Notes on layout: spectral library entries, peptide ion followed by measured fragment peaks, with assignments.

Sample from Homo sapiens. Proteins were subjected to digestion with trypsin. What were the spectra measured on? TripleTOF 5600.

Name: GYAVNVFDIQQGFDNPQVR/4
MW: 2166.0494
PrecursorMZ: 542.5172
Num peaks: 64
84.045 15 imm. Q-NH3
86.096 29 imm. L/I
120.081 62 imm. F
136.075 23 imm. Y
175.122 9 y1
186.127 17
193.089 9
193.098 28 a2
201.129 23
207.109 14
214.113 17
221.083 11
221.099 23
226.115 11
229.124 11
235.105 12
239.115 11
240.097 11
242.154 9 internal-IQ
250.149 11 y4++
263.107 20 internal-FD
274.182 9 y2
274.198 19
285.157 14 internal-AVN
288.205 20
292.122 15
316.145 9
325.189 9 internal-PQV
385.218 12 y3-NH3
386.201 9
402.248 15 y3
403.198 11
430.168 9
456.195 11
460.212 11
476.207 17
477.248 9
482.266 19 y4-NH3
488.204 9
488.225 14 b5-NH3
499.274 15
499.303 100 y4
505.225 14
559.270 11
568.272 12
576.248 9
586.281 14 y10-NH3++
587.270 21
597.305 9
604.298 16 b6
613.314 11
613.346 42 y5
621.302 12
728.360 18 y6
729.361 20
768.360 15
797.346 9
816.405 11
875.444 12 y7
932.437 37
932.476 18 y8
933.456 10
934.481 9
1060.506 18 y9
Assignment confidence: 0.99

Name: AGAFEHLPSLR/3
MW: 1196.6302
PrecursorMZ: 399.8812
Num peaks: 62
86.094 9 imm. L/I
101.067 9
110.068 9
120.079 22 imm. F
127.081 13
129.066 17 b2
129.100 9
136.070 5
147.108 6
175.119 7 y1
191.115 5
221.096 6
223.151 9
249.096 8
251.137 6
251.152 9 internal-HL
258.135 6
267.105 8
276.130 7
277.125 5
295.117 6
349.683 7
357.202 5
360.224 6
361.718 11 y6++
363.186 7
380.195 8 internal-EHL
414.166 7
414.178 9 internal-FEH
426.239 12 y7++
451.262 10
455.258 7 y4-NH3
457.218 6
472.266 27
472.286 100 y4
472.308 11
485.203 6
499.774 23 y8++
514.245 7
514.811 10
524.244 6
527.254 6
529.378 11
535.290 30 y9++
542.206 5
551.275 5
563.298 10
563.805 74 y10++
563.835 20
564.327 6
585.348 7
585.370 26 y5
585.395 10
598.290 8
613.265 10 b6
655.292 5
655.327 10
722.409 13
722.442 24
851.455 7
851.480 16 y7
998.538 5 y8
Assignment confidence: 0.99

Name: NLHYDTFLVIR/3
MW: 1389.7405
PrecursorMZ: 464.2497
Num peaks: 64
86.099 41 imm. L/I
102.057 7
120.081 44 imm. F
136.077 5 imm. Y
175.121 12 y1
201.122 25
213.159 7 internal-LV
229.114 6
233.155 5
250.682 9 y4++
271.178 10 y2-NH3
274.100 6
288.193 17
288.210 16
325.180 7
365.176 8
365.208 7
387.271 99 y3
416.142 9
421.240 6
423.206 7
438.268 15
458.249 7 precursor-H2O+++
480.231 13
499.191 7
500.354 100 y4
501.374 7
503.288 8
529.272 5
529.309 6
529.796 9
534.279 8
545.281 6
551.327 7
580.267 7
580.292 8
609.276 13
610.303 7
616.378 6
618.284 6
635.375 8
642.371 13
643.280 16 b5
647.416 10 y5
667.393 6
676.305 7
726.310 19 b6-H2O
738.342 8
739.324 9
744.310 12
744.331 33 b6
744.371 6
747.348 6
748.477 6 y6
839.339 5
839.387 9
847.364 7
856.502 5
863.387 9
873.362 14
874.390 14 b7-NH3
891.376 17
891.406 24 b7
1005.476 5
Assignment confidence: 0.99